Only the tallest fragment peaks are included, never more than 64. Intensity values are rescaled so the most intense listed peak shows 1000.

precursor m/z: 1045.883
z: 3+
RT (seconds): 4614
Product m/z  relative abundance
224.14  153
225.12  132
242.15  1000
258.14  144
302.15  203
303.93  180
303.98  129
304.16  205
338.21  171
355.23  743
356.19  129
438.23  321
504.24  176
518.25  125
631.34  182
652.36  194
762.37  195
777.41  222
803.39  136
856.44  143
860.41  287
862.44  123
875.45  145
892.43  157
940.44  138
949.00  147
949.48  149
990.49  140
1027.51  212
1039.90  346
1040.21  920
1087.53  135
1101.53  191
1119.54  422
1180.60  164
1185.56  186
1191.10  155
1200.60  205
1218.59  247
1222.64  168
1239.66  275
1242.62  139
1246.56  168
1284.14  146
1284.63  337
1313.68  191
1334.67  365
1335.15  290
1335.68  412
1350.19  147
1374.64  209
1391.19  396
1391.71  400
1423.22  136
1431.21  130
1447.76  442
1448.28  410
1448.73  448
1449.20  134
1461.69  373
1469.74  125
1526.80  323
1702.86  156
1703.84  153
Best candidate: QLLLTADDRVNPC[+57.0215]IGGVILFHETLYQK with a sodium ion in place of a proton (+21.982 Da) (unlocalised) 90%
Observed mass: 3134.627 Da
Peak annotations: 224.14 is b2-H2O, 225.12 is b2-NH3, 242.15 is b2, 258.14 is y2-NH3, 338.21 is b3-NH3, 355.23 is b3, 438.23 is y3, 652.36 is y5, 803.39 is y6, 862.44 is b16++, 940.44 is y7, 949.00 is y16++, 1040.21 is parent-NH3+++, 1087.53 is y8, 1191.10 is y20++, 1200.60 is y9, 1222.64 is b11-NH3, 1239.66 is b11, 1242.62 is b22++, 1284.14 is y22++, 1284.63 is b23-NH3++, 1313.68 is y10, 1334.67 is y23++, 1391.19 is y24++, 1431.21 is b25++, 1447.76 is y25++, 1526.80 is y13

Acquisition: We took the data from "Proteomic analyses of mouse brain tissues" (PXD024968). organism=Mus musculus. Tissue proteins run briefly into an SDS-PAGE gel, single band excised, trypsin digested; label-free shotgun LC-MS/MS on a Q Exactive HF; Mascot search against mouse SwissProt. Digestion: trypsin. Instrument: Q Exactive HF (fragmentation by HCD).